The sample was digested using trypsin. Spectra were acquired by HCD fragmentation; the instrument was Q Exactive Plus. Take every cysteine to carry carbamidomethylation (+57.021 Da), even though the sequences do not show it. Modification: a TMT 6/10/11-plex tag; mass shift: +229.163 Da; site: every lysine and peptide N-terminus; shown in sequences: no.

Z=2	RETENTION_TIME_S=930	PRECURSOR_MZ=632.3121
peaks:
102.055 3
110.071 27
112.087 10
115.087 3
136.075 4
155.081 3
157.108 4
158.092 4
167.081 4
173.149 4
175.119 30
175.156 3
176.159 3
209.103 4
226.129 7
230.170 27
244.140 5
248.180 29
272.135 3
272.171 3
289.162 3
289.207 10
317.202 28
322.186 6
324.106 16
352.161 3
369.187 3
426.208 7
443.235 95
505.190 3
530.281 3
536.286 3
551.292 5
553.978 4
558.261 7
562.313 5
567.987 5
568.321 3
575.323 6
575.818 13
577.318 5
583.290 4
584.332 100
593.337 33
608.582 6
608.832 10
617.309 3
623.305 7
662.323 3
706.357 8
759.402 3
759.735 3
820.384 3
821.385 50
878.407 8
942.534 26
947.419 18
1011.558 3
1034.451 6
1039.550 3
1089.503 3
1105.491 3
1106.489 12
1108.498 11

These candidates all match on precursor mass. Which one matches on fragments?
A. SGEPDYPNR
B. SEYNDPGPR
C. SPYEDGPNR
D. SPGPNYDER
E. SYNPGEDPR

Option C: SPYEDGPNR. The number of matched b and y ions is 6 for A, 5 for B, 11 for C, 5 for D and 5 for E.

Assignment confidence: 99%
Assignments: 175.119 = y1; 289.162 = y2; 443.235 = y4; 558.261 = y5; 947.419 = y8; 317.202 = b1; 577.318 = b3; 706.357 = b4; 821.385 = b5; 878.407 = b6; 1089.503 = b8; 157.108 = y1-H2O; 158.092 = y1-NH3; 272.135 = y2-NH3; 369.187 = y3-NH3; 426.208 = y4-NH3; 289.207 = a1; 623.305 = parent-H2O++; 505.190 = PYED internal; 102.055 = Imm-E; 112.087 = Imm-R-NH3; 136.075 = Imm-Y; 230.170 = whole tag